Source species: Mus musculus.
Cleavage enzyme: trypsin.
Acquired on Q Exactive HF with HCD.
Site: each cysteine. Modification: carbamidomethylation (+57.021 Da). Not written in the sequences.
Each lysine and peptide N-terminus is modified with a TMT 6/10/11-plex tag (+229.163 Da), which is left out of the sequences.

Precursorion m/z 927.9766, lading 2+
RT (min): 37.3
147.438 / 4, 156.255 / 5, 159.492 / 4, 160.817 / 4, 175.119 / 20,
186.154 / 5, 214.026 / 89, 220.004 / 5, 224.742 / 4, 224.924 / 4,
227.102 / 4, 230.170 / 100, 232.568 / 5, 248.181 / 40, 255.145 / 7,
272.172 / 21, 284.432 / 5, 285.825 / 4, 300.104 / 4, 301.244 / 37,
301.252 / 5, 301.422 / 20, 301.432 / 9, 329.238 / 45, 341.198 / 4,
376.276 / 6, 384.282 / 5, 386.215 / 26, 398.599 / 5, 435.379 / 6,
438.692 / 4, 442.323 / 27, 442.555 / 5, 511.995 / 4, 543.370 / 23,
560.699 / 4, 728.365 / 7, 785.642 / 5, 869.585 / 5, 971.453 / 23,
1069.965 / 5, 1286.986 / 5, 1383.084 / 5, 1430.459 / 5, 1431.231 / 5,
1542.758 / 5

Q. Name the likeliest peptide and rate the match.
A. VLTPEDQDVQDNPR
Certainty: 99%
Other possibilities: nothing close

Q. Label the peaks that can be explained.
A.
- y_1, 175.119
- cleaved tag, 230.170
- y_2-NH3, 255.145
- y_2, 272.172
- a_1, 301.244
- b_1, 329.238
- y_3, 386.215
- b_2, 442.323
- b_3, 543.370
- y_6, 728.365
- y_8, 971.453

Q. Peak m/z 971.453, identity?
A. That peak, m/z 971.453, is y_8: the last 8 residues (QDVQDNPR), charge 1+.

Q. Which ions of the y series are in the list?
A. y1, y2, y3, y6 and y8.

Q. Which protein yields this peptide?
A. 12S rRNA N(4)-cytidine methyltransferase METTL15 (Mettl15, Q9DCL4), residues 381 to 394.

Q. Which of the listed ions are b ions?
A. b1, b2 and b3.